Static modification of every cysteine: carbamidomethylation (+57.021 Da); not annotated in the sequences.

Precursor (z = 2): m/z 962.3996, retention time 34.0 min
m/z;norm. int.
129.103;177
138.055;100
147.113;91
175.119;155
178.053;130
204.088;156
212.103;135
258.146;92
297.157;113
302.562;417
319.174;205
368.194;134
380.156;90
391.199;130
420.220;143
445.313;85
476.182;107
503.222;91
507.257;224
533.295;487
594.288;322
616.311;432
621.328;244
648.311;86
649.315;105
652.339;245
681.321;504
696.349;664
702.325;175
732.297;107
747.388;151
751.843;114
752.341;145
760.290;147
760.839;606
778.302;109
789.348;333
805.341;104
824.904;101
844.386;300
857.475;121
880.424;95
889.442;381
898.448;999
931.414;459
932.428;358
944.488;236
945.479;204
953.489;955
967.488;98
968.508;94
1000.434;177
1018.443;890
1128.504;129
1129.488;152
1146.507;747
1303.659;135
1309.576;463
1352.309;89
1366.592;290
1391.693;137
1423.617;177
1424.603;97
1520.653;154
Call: SSGDGPGGYQSSYSSSTSGR
Probability correct: 99%
Mods: none | Theoretical neutral mass: 1922.7878 Da | Precursor mass error: -1.7 ppm | Intensity explained: 45% | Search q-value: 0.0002 | Protein: Uncharacterized protein (GEV33_007844, A0A8J6HA49) | Neutral mass: 1922.785 Da | Order not fixed by the main ion series: S1-D4, S18-G19
Identified fragments:
* 1018.443 = y10+
* 1146.507 = y11+
* 760.839 = y15++
* 681.321 = y7+
* 1309.576 = y12+
* 931.414 = y9+
* 789.348 = y16++
* 594.288 = y6+
* 844.386 = y8+
* 1366.592 = y13+
* 507.257 = y5+
* 319.174 = y3+
* 1000.434 = y10-H2O+
* 1423.617 = y14+
* 175.119 = y1+
* 1520.653 = y15+
* 1129.488 = y11-NH3+
* 760.290 = b9-H2O+
* 752.341 = y15-H2O++ 13C
* 420.220 = y4+
* 212.103 = int GPG
* 1128.504 = y11-H2O+
* 751.843 = y15-H2O++
* 778.302 = b9+

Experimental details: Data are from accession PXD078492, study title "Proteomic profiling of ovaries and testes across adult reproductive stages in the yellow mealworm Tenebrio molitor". This sample is of Tenebrio molitor origin. The study profiles the proteomes of adult yellow mealworm gonads to follow reproductive ageing. Ovaries and testes were taken from one eclosion cohort at 1, 20 and 50 days after eclosion: newly emerged adults, peak oviposition and post-peak. Gonad proteins digested to peptides; EASY-nLC 1200 with C18 trap and 15 cm analytical column, 120-min gradient, Q Exactive HF, data-dependent acquisition. Enzyme used for proteolysis: trypsin. The spectra come from Q Exactive HF, and fragmentation was by HCD.